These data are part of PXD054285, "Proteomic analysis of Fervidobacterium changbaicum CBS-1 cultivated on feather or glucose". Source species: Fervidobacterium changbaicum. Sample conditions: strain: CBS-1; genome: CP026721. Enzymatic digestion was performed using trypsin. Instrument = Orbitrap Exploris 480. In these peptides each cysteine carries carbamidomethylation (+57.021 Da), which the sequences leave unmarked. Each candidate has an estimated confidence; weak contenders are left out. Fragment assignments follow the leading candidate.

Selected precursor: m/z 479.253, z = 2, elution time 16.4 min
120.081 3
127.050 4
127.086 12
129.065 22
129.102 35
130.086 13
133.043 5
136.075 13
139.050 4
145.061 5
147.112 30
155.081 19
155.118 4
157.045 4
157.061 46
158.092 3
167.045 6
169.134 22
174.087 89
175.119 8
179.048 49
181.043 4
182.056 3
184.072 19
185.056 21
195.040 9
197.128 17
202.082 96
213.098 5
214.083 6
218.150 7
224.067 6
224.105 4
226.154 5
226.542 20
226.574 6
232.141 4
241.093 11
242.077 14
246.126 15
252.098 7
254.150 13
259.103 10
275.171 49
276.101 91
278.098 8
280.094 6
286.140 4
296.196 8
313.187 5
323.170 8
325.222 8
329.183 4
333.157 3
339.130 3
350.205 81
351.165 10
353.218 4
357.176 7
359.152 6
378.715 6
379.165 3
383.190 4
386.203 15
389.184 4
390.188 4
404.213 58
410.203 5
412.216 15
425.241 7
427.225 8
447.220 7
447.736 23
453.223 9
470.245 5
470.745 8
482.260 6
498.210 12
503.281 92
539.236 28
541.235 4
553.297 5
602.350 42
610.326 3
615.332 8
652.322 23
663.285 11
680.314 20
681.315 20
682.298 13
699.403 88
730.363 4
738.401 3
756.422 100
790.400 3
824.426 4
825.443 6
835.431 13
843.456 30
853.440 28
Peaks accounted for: {"147.112": "y(1) +K", "218.150": "y(2) +A", "275.171": "y(3) +G", "404.213": "y(4) +E", "503.281": "y(5) +V", "602.350": "y(6) +V", "699.403": "y(7) +P", "350.205": "y(7) 2+", "756.422": "y(8) +G", "378.715": "y(8) 2+", "843.456": "y(9) +S", "202.082": "b(2) +NS", "259.103": "b(3) +G", "129.102": "y(1)-H2O", "130.086": "y(1)-NH3", "386.203": "y(4)-H2O", "825.443": "y(9)-H2O", "184.072": "b(2)-H2O", "185.056": "b(2)-NH3", "241.093": "b(3)-H2O", "242.077": "b(3)-NH3", "339.130": "b(4)-NH3", "174.087": "a(2)", "470.245": "parent-H2O 2+", "127.050": "int(SG-H2O)", "127.086": "int(GP-CO)", "129.065": "int(GA)", "145.061": "int(SG)", "155.081": "int(GP)", "169.134": "int(PV-CO)", "197.128": "int(PV)", "254.150": "int(GPV)", "286.140": "int(VEG)", "296.196": "int(PVV)", "353.218": "int(GPVV)", "357.176": "int(VEGA)", "425.241": "int(PVVE)", "482.260": "int(PVVEG)", "553.297": "int(PVVEGA)"}
Proposed sequence: NSGPVVEGAK (confidence 99%)
Theoretical neutral mass: 956.4927 Da | Backbone bonds with an ion: 9 of 9 | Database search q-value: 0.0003 | From protein: Ig-like domain (Group 3) (CBS1_04245, A0ABX5QRR5) | Taxon: Fervidobacterium changbaicum | Observed mass: 956.491 Da | Termini: one end was not made by the enzyme | Stretches of unproven order: none